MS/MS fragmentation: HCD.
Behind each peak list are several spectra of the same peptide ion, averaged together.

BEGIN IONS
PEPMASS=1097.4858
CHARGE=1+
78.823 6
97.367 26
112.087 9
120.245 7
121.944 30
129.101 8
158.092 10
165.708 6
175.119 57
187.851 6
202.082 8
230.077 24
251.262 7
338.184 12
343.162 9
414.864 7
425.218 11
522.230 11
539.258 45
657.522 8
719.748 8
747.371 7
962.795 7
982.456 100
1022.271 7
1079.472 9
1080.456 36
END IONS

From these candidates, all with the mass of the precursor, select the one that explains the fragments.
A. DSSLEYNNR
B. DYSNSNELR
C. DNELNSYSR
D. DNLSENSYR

D = DNLSENSYR. The matched b and y ions number 2 for A, 2 for B, 4 for C and 7 for D.

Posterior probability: 99%
Peak annotations: 175.119 y1, 338.184 y2, 425.218 y3, 539.258 y4, 982.456 y8, 230.077 b2, 343.162 b3, 522.230 y4-17, 202.082 a2, 1079.472 parent-18, 1080.456 parent-17, 112.087 Imm-R-17